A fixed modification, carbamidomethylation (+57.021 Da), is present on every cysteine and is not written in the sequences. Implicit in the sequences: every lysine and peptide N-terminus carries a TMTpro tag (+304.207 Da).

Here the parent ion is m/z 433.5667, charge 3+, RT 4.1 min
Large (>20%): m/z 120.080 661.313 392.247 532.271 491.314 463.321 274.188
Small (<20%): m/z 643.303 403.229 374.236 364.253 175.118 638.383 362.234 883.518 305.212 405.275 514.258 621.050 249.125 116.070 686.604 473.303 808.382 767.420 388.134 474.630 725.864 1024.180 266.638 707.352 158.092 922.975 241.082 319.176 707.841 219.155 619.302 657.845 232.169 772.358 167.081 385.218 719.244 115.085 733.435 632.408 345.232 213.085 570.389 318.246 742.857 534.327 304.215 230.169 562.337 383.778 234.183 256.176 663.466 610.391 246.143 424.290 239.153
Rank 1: SVFEEEVR, probability 0.99
Molecular formula: C51[13C]7H92N12[15N]2O19
Calculated monoisotopic mass: 1297.6839 Da
Mass error: -4.3 ppm
Matched intensity: 73%
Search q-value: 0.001
Organism: Homo sapiens
Precursor neutral mass: 1297.678 Da
Ions assigned: imm. F at 120.080, y5 at 661.313, b1 at 392.247, y4 at 532.271, b2 at 491.314, a2 at 463.321, y2 at 274.188, y5-H2O at 643.303, y3 at 403.229, a1 at 364.253, y1 at 175.118, b3 at 638.383, whole tag at 305.212, y4-H2O at 514.258, b2-H2O at 473.303, y6 at 808.382, b4 at 767.420, EEE internal at 388.134, y4++ at 266.638, y1-NH3 at 158.092, y3-H2O at 385.218, y2-H2O at 256.176, a3 at 610.391

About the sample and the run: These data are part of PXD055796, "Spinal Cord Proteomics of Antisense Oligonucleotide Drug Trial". The sample was sourced from Homo sapiens. The sample: run type: fraction series; material: spinal cord tissue; extract: high-pH reversed-phase peptide fraction; fraction: 43. Peptides were produced with trypsin as the protease. Mass spectrometer: Orbitrap Astral. Fragmentation method: HCD.